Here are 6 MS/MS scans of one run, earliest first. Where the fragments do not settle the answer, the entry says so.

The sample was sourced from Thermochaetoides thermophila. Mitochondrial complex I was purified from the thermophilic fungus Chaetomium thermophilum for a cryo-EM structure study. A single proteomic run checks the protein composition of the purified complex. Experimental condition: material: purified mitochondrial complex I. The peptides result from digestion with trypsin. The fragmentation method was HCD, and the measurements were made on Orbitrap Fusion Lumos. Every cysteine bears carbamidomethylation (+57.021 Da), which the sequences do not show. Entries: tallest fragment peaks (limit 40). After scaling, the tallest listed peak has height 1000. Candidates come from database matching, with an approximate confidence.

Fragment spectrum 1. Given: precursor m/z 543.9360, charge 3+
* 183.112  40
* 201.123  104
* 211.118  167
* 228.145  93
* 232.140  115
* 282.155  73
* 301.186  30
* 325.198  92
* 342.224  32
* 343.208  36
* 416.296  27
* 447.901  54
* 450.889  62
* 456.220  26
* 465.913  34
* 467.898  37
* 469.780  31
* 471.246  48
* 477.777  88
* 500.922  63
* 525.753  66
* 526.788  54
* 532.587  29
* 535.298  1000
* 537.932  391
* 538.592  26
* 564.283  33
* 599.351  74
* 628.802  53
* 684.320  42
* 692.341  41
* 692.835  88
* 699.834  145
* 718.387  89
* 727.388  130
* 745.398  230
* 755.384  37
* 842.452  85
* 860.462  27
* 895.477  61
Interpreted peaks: 232.140 y2 | 467.898 y11+++ | 500.922 y12+++ | 699.834 b11++ | 564.283 y9-NH3++ | 628.802 y10-NH3++ | 692.341 y11-H2O++ | 692.835 y11-NH3++ | 201.123 a2 | 537.932 precursor-H2O+++
Candidate peptides:
1. EVQEQVERERDGR (toss-up)

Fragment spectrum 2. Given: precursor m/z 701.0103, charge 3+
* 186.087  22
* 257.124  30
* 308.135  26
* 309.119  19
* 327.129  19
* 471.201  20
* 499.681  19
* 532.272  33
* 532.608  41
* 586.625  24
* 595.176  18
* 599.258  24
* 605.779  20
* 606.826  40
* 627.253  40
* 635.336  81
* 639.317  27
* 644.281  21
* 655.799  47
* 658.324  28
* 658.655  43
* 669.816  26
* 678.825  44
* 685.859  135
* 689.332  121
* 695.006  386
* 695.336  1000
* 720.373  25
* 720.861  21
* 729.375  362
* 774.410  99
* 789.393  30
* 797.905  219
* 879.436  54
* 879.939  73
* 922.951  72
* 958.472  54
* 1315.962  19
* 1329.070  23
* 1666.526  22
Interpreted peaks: 774.410 y8 | 606.826 y13++ | 635.336 y14++ | 685.859 y15++ | 729.375 y16++ | 797.905 y17++ | 879.436 y18++ | 922.951 y19++ | 958.472 y20++ | 639.317 y20+++ | 658.324 y21+++ | 186.087 b2 | 257.124 b3 | 644.281 b6 | 720.373 y16-H2O++ | 720.861 y16-NH3++ | 789.393 y17-NH3++ | 327.129 b4-NH3 | 627.253 b6-NH3 | 655.799 b14-NH3++ | 695.006 precursor-H2O+++ | 695.336 precursor-NH3+++ | 658.655 y21+++ 13C | 879.939 y18++ 13C
Candidate peptides:
1. QGASYHSTGPAGGRPASGLSSR (very likely)

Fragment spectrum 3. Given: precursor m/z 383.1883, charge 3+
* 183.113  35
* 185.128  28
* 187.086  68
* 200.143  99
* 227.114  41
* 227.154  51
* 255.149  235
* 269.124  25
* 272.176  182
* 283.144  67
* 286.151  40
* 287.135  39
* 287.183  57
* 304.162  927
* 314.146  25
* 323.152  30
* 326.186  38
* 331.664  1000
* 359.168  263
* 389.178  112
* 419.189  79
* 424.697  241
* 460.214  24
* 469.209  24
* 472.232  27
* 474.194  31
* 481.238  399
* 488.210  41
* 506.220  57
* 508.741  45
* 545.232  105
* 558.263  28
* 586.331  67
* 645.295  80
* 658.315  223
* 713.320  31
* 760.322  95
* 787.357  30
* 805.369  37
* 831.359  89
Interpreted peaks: 304.162 y2 | 419.189 y3 | 331.664 y5++ | 389.178 y6++ | 424.697 y7++ | 481.238 y8++ | 286.151 y2-H2O | 287.135 y2-NH3 | 558.263 y4-NH3 | 645.295 y5-NH3 | 323.152 y5-NH3++ | 760.322 y6-NH3 | 831.359 y7-NH3 | 472.232 y8-H2O++ | 272.176 a2 | 185.128 int(LA) | 359.168 int(DSR) | 474.194 int(DSRD) | 488.210 int(SRDE)
Candidate peptides:
1. WLADSRDER (near certain)

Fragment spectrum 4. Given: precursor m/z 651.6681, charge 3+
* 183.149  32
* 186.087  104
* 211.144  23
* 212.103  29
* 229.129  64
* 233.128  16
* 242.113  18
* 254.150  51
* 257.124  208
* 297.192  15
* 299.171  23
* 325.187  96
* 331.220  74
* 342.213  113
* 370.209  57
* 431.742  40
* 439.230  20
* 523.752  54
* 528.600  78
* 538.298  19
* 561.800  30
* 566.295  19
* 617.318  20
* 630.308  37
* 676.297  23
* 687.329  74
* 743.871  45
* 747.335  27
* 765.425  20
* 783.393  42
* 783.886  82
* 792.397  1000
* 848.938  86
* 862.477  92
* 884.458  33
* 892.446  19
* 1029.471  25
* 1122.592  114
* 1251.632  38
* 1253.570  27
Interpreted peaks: 331.220 y2 | 523.752 y11++ | 630.308 y13++ | 687.329 y14++ | 743.871 y15++ | 792.397 y16++ | 848.938 y17++ | 884.458 y18++ | 186.087 b3 | 257.124 b4 | 370.209 b5 | 1029.471 y11-NH3 | 783.393 y16-H2O++ | 783.886 y16-NH3++ | 229.129 a4 | 342.213 a5 | 183.149 int(LP-CO) | 211.144 int(LP) | 242.113 int(GPS) | 254.150 int(VGP) | 325.187 int(PLN) | 439.230 int(PLNN) | 538.298 int(PLNNV)
Candidate peptides:
1. GGAALPLNNVGPSGSASGDRR (very likely)

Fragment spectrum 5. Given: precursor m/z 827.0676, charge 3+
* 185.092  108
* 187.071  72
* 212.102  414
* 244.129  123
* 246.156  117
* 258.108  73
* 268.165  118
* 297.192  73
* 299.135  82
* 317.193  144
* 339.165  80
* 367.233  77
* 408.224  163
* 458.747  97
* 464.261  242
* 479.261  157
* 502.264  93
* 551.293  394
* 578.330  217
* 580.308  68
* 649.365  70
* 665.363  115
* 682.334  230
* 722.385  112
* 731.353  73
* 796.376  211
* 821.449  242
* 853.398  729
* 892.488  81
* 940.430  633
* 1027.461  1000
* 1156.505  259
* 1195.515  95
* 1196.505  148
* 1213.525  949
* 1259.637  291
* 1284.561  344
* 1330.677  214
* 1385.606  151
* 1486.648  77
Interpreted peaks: 246.156 y2 | 317.193 y3 | 464.261 y4 | 551.293 y5 | 682.334 y6 | 796.376 y7 | 853.398 y8 | 940.430 y9 | 1027.461 y10 | 1156.505 y11 | 1213.525 y12 | 1284.561 y13 | 1385.606 y14 | 1486.648 y15 | 244.129 b3 | 722.385 b8 | 821.449 b9 | 892.488 b10 | 1195.515 y12-H2O | 1196.505 y12-NH3 | 185.092 int(SP) | 187.071 int(GE) | 212.102 int(PN) | 258.108 int(AGE) | 268.165 int(PVA) | 299.135 int(SPN) | 367.233 int(PVAV) | 408.224 int(PNPV) | 479.261 int(PNPVA) | 578.330 int(PNPVAV)
Candidate peptides:
1. GVSPNPVAVATTTAGESSGNMSFAAR (near certain)

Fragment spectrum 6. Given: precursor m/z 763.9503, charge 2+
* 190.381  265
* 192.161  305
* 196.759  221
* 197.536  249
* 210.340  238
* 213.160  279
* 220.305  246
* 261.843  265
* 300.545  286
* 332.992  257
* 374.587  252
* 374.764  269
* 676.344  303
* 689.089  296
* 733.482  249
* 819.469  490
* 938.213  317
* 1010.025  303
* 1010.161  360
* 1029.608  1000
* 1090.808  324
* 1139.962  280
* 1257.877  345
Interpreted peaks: 819.469 y7 | 1029.608 y9 | 213.160 b2
Candidate peptides:
1. LVIGDPLPLSFSIR (toss-up)